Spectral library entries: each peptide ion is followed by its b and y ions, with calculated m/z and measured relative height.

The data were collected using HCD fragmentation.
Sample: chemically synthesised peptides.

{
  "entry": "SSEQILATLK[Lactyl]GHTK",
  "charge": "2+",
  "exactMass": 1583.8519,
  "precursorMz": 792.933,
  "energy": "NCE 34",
  "productMz": [147.113, 175.071, 248.160, 304.114, 385.219, 432.173, 442.241, 545.257, 642.357, 658.341, 729.378, 755.441, 830.425, 856.489, 927.526, 1040.610, 1153.694, 1281.753],
  "RelativeIntensity": [11, 8, 8, 17, 12, 47, 28, 23, 24, 12, 8, 15, 2, 44, 76, 100, 33, 5],
  "ann": ["y1", "b2", "y2", "b3", "y3", "b4", "y4", "b5", "y5", "b6", "b7", "y6", "b8", "y7", "y8", "y9", "y10", "y11"]
}

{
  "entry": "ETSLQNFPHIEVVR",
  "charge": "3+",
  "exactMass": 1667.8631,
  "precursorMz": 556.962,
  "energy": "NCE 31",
  "productMz": [175.119, 231.098, 274.187, 318.130, 373.256, 376.724, 425.251, 498.785, 502.298, 555.806, 559.272, 615.382, 619.836, 676.378, 719.894, 752.441, 770.418, 849.494, 996.562, 1110.605],
  "RelativeIntensity": [44, 22, 13, 1, 12, 36, 67, 16, 42, 22, 6, 36, 20, 28, 8, 32, 17, 100, 12, 23],
  "ann": ["y1", "b2", "y2", "b3", "y3", "y6^2", "y7^2", "y8^2", "y4", "y9^2", "b5", "y5", "y10^2", "y11^2", "y12^2", "y6", "y13^2", "y7", "y8", "y9"]
}

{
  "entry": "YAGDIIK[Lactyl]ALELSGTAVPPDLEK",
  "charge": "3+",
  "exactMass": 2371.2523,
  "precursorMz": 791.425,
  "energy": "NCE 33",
  "productMz": [147.113, 235.108, 276.155, 292.129, 349.690, 389.239, 399.224, 407.156, 417.224, 452.742, 504.266, 509.284, 520.240, 557.293, 573.806, 601.319, 630.348, 633.324, 673.864, 698.372, 734.898, 788.417, 797.440, 833.440, 868.477, 886.477, 904.477, 969.525, 992.517, 1017.562, 1026.547, 1113.579, 1113.581, 1146.604, 1226.663, 1259.688, 1346.720],
  "RelativeIntensity": [2, 6, 1, 2, 7, 3, 2, 7, 4, 2, 2, 2, 6, 2, 2, 9, 1, 4, 1, 100, 1, 1, 15, 6, 6, 2, 11, 3, 1, 6, 6, 4, 4, 10, 1, 2, 1],
  "ann": ["y1", "b2", "y2", "b3", "y6^2", "y3", "y7^2", "b4", "b7^2", "b8^2", "y4", "b9^2", "b5", "y11^2", "b10^2", "y5", "b11^2", "b6", "b12^2", "y6", "y14^2", "b15^2", "y7", "b7", "y8", "b17^2", "b8", "y9", "b19^2", "b9", "y10", "y11", "b21^2", "b10", "y12", "b11", "b12"]
}

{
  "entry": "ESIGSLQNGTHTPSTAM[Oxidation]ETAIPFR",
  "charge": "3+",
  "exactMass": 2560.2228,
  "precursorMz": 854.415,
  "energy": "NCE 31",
  "productMz": [175.119, 217.082, 330.166, 419.240, 474.219, 490.747, 532.324, 603.361, 613.294, 620.306, 704.409, 719.356, 787.885, 833.452, 866.920, 923.941, 929.418, 980.487, 987.474, 987.971, 1088.029, 1116.539, 1124.533, 1152.572, 1173.081, 1239.604, 1336.657, 1437.704],
  "RelativeIntensity": [100, 25, 11, 19, 3, 3, 5, 9, 2, 7, 25, 5, 2, 20, 4, 1, 2, 8, 82, 5, 12, 9, 1, 6, 5, 2, 20, 1],
  "ann": ["y1", "b2", "b3", "y3", "b5", "y8^2", "y4", "y5", "b12^2", "y11^2", "y6", "y13^2", "y14^2", "y7", "y16^2", "y17^2", "b18^2", "y8", "b10", "y18^2", "y20^2", "y21^2", "b11", "y10", "y22^2", "y11", "y12", "y13"]
}

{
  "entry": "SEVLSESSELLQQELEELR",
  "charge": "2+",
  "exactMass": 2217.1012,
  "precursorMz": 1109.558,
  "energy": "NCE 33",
  "productMz": [175.119, 217.082, 288.203, 316.150, 417.246, 429.234, 516.266, 546.288, 645.309, 659.372, 732.341, 788.415, 916.473, 1044.532, 1157.616, 1270.700, 1399.743, 1486.775, 1573.807, 1702.849, 1789.881],
  "RelativeIntensity": [37, 100, 27, 69, 19, 15, 5, 16, 7, 17, 4, 17, 29, 39, 42, 28, 9, 16, 19, 7, 12],
  "ann": ["y1", "b2", "y2", "b3", "y3", "b4", "b5", "y4", "b6", "y5", "b7", "y6", "y7", "y8", "y9", "y10", "y11", "y12", "y13", "y14", "y15"]
}

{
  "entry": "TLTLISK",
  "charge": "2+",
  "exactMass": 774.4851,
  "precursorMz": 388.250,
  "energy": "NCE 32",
  "productMz": [147.113, 215.139, 234.145, 281.184, 316.187, 337.726, 347.229, 429.271, 460.313, 561.361, 629.387, 674.445],
  "RelativeIntensity": [18, 48, 41, 2, 3, 2, 22, 1, 12, 100, 1, 11],
  "ann": ["y1", "b2", "y2", "y5^2", "b3", "y6^2", "y3", "b4", "y4", "y5", "b6", "y6"]
}

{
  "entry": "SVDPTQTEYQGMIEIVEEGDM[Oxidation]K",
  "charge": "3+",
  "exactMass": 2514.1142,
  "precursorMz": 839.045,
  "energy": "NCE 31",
  "productMz": [147.113, 187.108, 294.148, 302.135, 399.187, 409.175, 412.179, 466.197, 468.721, 500.235, 533.242, 595.239, 628.294, 655.304, 724.282, 729.341, 823.350, 858.384, 936.434, 1021.447, 1065.477, 1107.501, 1149.506, 1178.561, 1206.527, 1337.568, 1366.623, 1450.652, 1494.682, 1579.694, 1657.745, 1692.779],
  "RelativeIntensity": [37, 65, 49, 47, 11, 14, 7, 54, 6, 21, 1, 40, 21, 4, 82, 15, 100, 16, 63, 14, 64, 3, 10, 21, 45, 13, 13, 2, 1, 6, 1, 1],
  "ann": ["y1", "b2", "y2", "b3", "b4", "y3", "y7^2", "y4", "y8^2", "b5", "y9^2", "y5", "b6", "y11^2", "y6", "b7", "y7", "b8", "y8", "b9", "y9", "y19^2", "b10", "y10", "b11", "b12", "y12", "b13", "y13", "b14", "y14", "b15"]
}

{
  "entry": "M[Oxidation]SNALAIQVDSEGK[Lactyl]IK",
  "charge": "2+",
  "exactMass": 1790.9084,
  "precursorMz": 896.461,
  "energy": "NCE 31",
  "productMz": [147.113, 235.075, 260.197, 349.118, 420.155, 460.313, 517.334, 533.239, 630.346, 646.377, 733.409, 766.867, 779.428, 845.419, 848.436, 944.487, 947.504, 1075.563, 1188.647, 1259.684, 1372.768, 1644.880],
  "RelativeIntensity": [100, 25, 20, 29, 63, 12, 9, 41, 4, 22, 53, 10, 9, 12, 9, 15, 28, 72, 28, 11, 3, 2],
  "ann": ["y1", "b2", "y2", "b3", "b4", "y3", "y4", "b5", "y11^2", "y5", "y6", "b14^2", "y14^2", "b8", "y7", "b9", "y8", "y9", "y10", "y11", "y12", "y15"]
}

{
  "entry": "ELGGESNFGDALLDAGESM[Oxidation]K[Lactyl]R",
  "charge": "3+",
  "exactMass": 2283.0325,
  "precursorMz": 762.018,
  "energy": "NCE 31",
  "productMz": [175.119, 243.134, 300.155, 305.155, 357.177, 375.235, 433.705, 486.219, 522.270, 609.302, 738.345, 795.367, 834.363, 866.404, 981.431, 1006.411, 1077.448, 1094.515, 1190.532, 1278.636],
  "RelativeIntensity": [100, 60, 38, 24, 26, 40, 4, 31, 28, 43, 19, 93, 24, 37, 60, 5, 19, 21, 7, 4],
  "ann": ["y1", "b2", "b3", "y4^2", "b4", "y2", "y7^2", "b5", "y3", "y4", "y5", "y6", "b8", "y7", "y8", "b10", "b11", "y9", "b12", "y11"]
}

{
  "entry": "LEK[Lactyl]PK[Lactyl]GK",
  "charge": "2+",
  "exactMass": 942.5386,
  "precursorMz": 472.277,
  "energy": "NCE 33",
  "productMz": [147.113, 204.134, 243.134, 251.155, 351.213, 404.250, 415.735, 443.250, 501.303, 701.419, 740.419, 830.462],
  "RelativeIntensity": [2, 7, 12, 1, 9, 16, 1, 9, 100, 41, 1, 14],
  "ann": ["y1", "y2", "b2", "y4^2", "y5^2", "y3", "y6^2", "b3", "y4", "y5", "b5", "y6"]
}

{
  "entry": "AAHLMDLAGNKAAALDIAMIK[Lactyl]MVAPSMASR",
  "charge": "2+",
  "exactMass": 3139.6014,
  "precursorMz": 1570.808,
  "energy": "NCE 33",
  "productMz": [175.119, 262.151, 333.188, 823.413, 880.435, 996.524, 1122.572, 1193.609, 1264.647, 1448.768, 1464.737, 1563.795, 1747.916, 1876.969],
  "RelativeIntensity": [48, 31, 31, 78, 61, 15, 38, 10, 14, 10, 53, 100, 31, 23],
  "ann": ["y1", "y2", "y3", "b8", "b9", "b20^2", "b11", "b12", "b13", "b15", "y13", "b16", "b18", "y17"]
}

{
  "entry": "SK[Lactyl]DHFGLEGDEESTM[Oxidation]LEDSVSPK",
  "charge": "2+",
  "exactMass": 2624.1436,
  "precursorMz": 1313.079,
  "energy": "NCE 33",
  "productMz": [147.113, 244.166, 331.198, 403.182, 517.298, 540.241, 632.325, 687.310, 744.331, 761.368, 857.415, 874.452, 986.458, 1158.506, 1416.591],
  "RelativeIntensity": [23, 100, 75, 16, 43, 69, 16, 34, 25, 13, 36, 13, 38, 30, 22],
  "ann": ["y1", "y2", "y3", "b3", "y5", "b4", "y6", "b5", "b6", "y7", "b7", "y8", "b8", "b10", "b12"]
}

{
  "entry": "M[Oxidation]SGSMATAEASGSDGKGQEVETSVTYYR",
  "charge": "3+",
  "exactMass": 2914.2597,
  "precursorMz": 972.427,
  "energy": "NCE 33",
  "productMz": [175.119, 338.182, 501.246, 602.293, 788.394, 889.441, 1018.484, 1117.552, 1246.595, 1431.675],
  "RelativeIntensity": [59, 35, 48, 73, 69, 84, 93, 100, 75, 94],
  "ann": ["y1", "y2", "y3", "y4", "y6", "y7", "y8", "y9", "y10", "y12"]
}

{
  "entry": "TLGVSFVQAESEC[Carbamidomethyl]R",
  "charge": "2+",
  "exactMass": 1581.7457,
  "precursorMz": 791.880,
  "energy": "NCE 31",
  "productMz": [175.119, 215.139, 272.160, 335.150, 371.229, 440.185, 458.261, 464.192, 489.719, 551.224, 605.329, 680.267, 684.814, 704.398, 751.304, 832.456, 879.362, 978.431, 1125.499, 1212.531, 1311.600, 1368.621, 1481.705],
  "RelativeIntensity": [20, 64, 100, 20, 11, 1, 3, 6, 2, 31, 5, 18, 1, 3, 43, 2, 63, 59, 26, 80, 6, 31, 1],
  "ann": ["y1", "b2", "b3", "y2", "b4", "y7^2", "b5", "y3", "y8^2", "y4", "b6", "y5", "y12^2", "b7", "y6", "b8", "y7", "y8", "y9", "y10", "y11", "y12", "y13"]
}